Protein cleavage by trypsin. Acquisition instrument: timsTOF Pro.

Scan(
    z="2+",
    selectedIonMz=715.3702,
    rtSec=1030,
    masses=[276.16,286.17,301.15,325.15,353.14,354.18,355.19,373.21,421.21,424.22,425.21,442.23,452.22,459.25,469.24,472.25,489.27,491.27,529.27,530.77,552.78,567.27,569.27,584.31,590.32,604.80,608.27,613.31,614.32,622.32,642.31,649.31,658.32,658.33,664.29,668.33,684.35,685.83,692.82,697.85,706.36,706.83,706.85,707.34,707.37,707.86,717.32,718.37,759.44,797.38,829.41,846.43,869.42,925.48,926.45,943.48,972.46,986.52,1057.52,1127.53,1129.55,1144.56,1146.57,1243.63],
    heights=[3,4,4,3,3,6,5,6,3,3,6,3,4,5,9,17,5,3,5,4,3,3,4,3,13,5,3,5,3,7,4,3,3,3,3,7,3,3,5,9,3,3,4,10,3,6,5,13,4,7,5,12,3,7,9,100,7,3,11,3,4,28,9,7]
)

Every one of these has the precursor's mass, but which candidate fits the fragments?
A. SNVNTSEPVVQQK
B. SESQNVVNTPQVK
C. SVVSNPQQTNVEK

C, namely SVVSNPQQTNVEK. Matching b and y ions: 1 for A, 0 for B and 15 for C.

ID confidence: firm
Assigned peaks:
mz,ion
943.48,y8
1144.56,y10
472.25,y8^2
718.37,y6
590.32,y5
846.43,y7
1057.52,y9
469.24,b5-18
926.45,y8-17
668.33,internal-PQQTNV
622.32,y11^2
1243.63,y11
925.48,y8-18
354.18,internal-PQQ
373.21,b4
829.41,y7-17
613.31,y11-18^2
355.19,b4-18
489.27,y4
529.27,y9^2
706.85,precursor-17^2
286.17,b3
569.27,internal-PQQTN
301.15,internal-VSN
584.31,b6
706.36,precursor-18^2
1127.53,y10-17
567.27,b6-17
276.16,y2